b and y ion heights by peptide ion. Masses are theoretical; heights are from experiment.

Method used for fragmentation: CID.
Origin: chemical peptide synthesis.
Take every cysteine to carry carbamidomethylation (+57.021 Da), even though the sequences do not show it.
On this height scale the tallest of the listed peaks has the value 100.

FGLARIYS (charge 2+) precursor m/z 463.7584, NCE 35
205.0972 29 b2
269.1132 25 y2
269.6528 4 y4 2+
273.1634 12 b5 2+
318.1812 19 b3
361.7134 25 y6 2+
382.1973 6 y3
389.2183 8 b4
390.2242 13 y7 2+
411.2371 100 b7 2+
538.2984 27 y4
545.3195 23 b5
609.3355 81 y5
658.4035 44 b6
722.4196 44 y6
779.4410 29 y7
821.4669 31 b7

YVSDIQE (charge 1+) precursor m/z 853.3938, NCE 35
263.1390 2 b2
276.1190 9 y2
350.1711 1 b3
389.2031 8 y3
465.1980 22 b4
504.2300 11 y4
578.2820 100 b5
591.2620 29 y5
690.3304 7 y6
706.3406 84 b6

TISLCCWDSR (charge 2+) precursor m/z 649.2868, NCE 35
215.1390 16 b2
262.1510 22 y2
302.1711 12 b3
362.1476 8 y5 2+
377.1779 12 y3
415.2551 2 b4
442.1629 16 y6 2+
498.7049 4 y7 2+
542.2209 100 y8 2+
563.2573 27 y4
575.2858 8 b5
598.7630 14 y9 2+
723.2879 27 y5
735.3164 4 b6
883.3185 33 y6
921.3958 6 b7
996.4026 20 y7
1036.4226 16 b8
1083.4346 94 y8
1123.4547 8 b9

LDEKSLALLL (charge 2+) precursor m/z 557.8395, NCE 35
229.1183 5 b2
245.1860 21 y2
343.6896 3 b6 2+
358.2700 3 y3
429.3072 6 y4
435.7502 10 b8 2+
443.7840 3 y8 2+
486.2558 3 b4
492.2922 100 b9 2+
501.2975 13 y9 2+
542.3912 6 y5
573.2878 1 b5
686.3719 7 b6
757.5182 10 y7
870.4931 47 b8
886.5608 5 y8
983.5771 14 b9

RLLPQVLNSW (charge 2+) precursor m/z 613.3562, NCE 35
205.0972 13 y1
270.1924 5 b2
292.1292 27 y2
383.2765 100 b3
406.1721 24 y3
410.7738 2 b7 2+
467.7953 5 b8 2+
511.3113 53 b9 2+
519.2562 31 y4
608.3879 7 b5
707.4563 59 b6
820.5403 64 b7
843.4359 89 y7
934.5833 44 b8
956.5200 4 y8
1021.6153 35 b9

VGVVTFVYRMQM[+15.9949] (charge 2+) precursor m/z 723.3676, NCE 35
256.1656 10 b3
294.1118 13 y2
355.2340 12 b4
422.1962 2 y6 2+
425.1523 33 y3
456.2816 9 b5
495.7304 3 y7 2+
511.2951 7 b9 2+
546.2543 6 y8 2+
576.8154 8 b10 2+
581.2534 68 y4
595.7885 18 y9 2+
603.3501 40 b6
640.8446 33 b11 2+
645.3227 10 y10 2+
673.8334 13 y11 2+
702.4185 75 b7
744.3168 100 y5
843.3851 72 y6
865.4818 31 b8
990.4536 58 y7
1021.5829 60 b9
1091.5012 60 y8
1152.6234 46 b10
1190.5697 10 y9
1280.6820 36 b11

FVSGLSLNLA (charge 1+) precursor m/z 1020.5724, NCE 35
504.2816 4 b5
517.2980 3 y5
591.3137 3 b6
630.3821 2 y6
687.4036 5 y7
704.3978 10 b7
774.4356 9 y8
818.4407 20 b8
873.5040 2 y9
931.5247 100 b9

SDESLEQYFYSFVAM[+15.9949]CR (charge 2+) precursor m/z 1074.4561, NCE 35
332.1089 1 b3
335.1496 6 y2
419.1409 2 b4
482.1850 20 y3
532.2249 4 b5
553.2221 58 y4
652.2905 31 y5
661.2675 8 b6
744.3259 1 y11 2+
789.3261 11 b7
799.3589 43 y6
865.3893 4 y13 2+
886.3910 100 y7
908.9053 2 y14 2+
952.3894 29 b8
973.4266 2 y15 2+
1049.4543 83 y8
1099.4579 22 b9
1196.5227 94 y9
1262.5211 35 b10
1349.5532 14 b11
1359.5861 58 y10
1487.6447 34 y11
1496.6216 7 b12
1595.6901 31 b13
1616.6873 20 y12
1666.7272 13 b14
1729.7712 2 y13
1813.7626 8 b15
1973.7932 3 b16

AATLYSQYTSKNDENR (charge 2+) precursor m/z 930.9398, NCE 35
289.1619 13 y2
357.2133 4 b4
418.2045 32 y3
520.2766 8 b5
533.2314 14 y4
607.3086 5 b6
607.8062 2 b11 2+
627.7891 2 y10 2+
647.2744 51 y5
664.8277 2 b12 2+
671.3051 22 y11 2+
722.3412 3 b13 2+
735.3672 9 b7
752.8368 47 y12 2+
775.3693 30 y6
786.8625 2 b14 2+
809.3788 35 y13 2+
843.8839 1 b15 2+
859.9026 58 y14 2+
862.4013 71 y7
895.4212 12 y15 2+
898.4305 21 b8
963.4490 95 y8
999.4782 5 b9
1086.5103 2 b10
1126.5123 85 y9
1214.6052 6 b11
1254.5709 35 y10
1328.6481 7 b12
1341.6029 100 y11
1443.6750 37 b13
1504.6663 38 y12
1572.7177 18 b14
1617.7504 3 y13
1686.7606 5 b15
1718.7980 1 y14

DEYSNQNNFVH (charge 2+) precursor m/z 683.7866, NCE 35
245.0768 14 b2
255.1452 4 y2
402.2136 22 y3
408.1401 16 b3
436.7041 3 y7 2+
480.2201 4 y8 2+
495.1722 9 b4
516.2565 14 y4
561.7518 100 y9 2+
609.2151 6 b5
626.2731 10 y10 2+
630.2994 38 y5
737.2737 12 b6
758.3580 16 y6
851.3166 6 b7
872.4009 28 y7
959.4330 47 y8
965.3596 10 b8
1112.4280 2 b9
1122.4963 12 y9
1211.4963 6 b10

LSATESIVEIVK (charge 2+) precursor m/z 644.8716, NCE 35
201.1234 9 b2
246.1812 10 y2
272.1605 3 b3
359.2653 15 y3
373.2082 13 b4
458.7711 1 y8 2+
488.3079 50 y4
502.2508 23 b5
509.2950 5 y9 2+
544.8135 17 y10 2+
587.3763 74 y5
588.3295 28 y11 2+
589.2828 9 b6
700.4603 31 y6
702.3668 12 b7
787.4924 100 y7
801.4352 14 b8
916.5350 61 y8
930.4778 11 b9
1017.5826 60 y9
1043.5619 11 b10
1088.6198 63 y10
1142.6304 21 b11
1175.6519 13 y11

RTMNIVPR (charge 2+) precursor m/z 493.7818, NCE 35
175.1190 15 y1
272.1717 15 y2
371.2401 8 y3
389.1966 2 b3
406.7260 2 b7 2+
484.3242 100 y4
503.2395 6 b4
598.3671 6 y5
616.3235 15 b5
715.3920 67 b6
729.4076 15 y6
812.4447 17 b7
830.4553 31 y7

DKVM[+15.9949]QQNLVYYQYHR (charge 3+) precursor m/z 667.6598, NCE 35
244.1292 4 b2
312.1779 6 y2
343.1976 5 b3
373.6787 1 b6 2+
383.6852 8 y5 2+
430.7002 11 b7 2+
465.2169 32 y6 2+
475.2412 21 y3
487.2422 34 b8 2+
490.2330 5 b4
514.7510 14 y7 2+
536.7764 8 b9 2+
571.2931 4 y8 2+
603.2997 28 y4
618.2916 9 b5
628.3146 4 y9 2+
692.3439 3 y10 2+
699.8397 2 b11 2+
746.3502 4 b6
756.3731 5 y11 2+
763.8690 2 b12 2+
766.3631 50 y5
829.8908 22 y12 2+
845.4007 6 b13 2+
860.3931 15 b7
879.4250 31 y13 2+
913.9302 13 b14 2+
929.4265 100 y6
973.4772 24 b8
1028.4949 23 y7
1072.5455 20 b9
1141.5789 2 y8
1235.6089 6 b10

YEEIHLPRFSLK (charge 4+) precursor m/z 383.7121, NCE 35
130.6021 8 y2 2+
147.1128 28 y1
287.5166 4 y7 3+
293.1132 20 b2
333.2029 20 y8 3+
336.6530 12 b5 2+
370.8976 44 y9 3+
374.2292 56 y6 2+
393.1951 4 b6 2+
413.9118 48 y10 3+
422.1558 8 b3
424.8839 4 b10 3+
430.7713 52 y7 2+
456.9260 100 y11 3+
462.5786 4 b11 3+
499.3007 28 y8 2+
555.8428 8 y9 2+
593.3062 4 b9 2+
620.3641 8 y10 2+
636.8222 12 b10 2+
672.2988 8 b5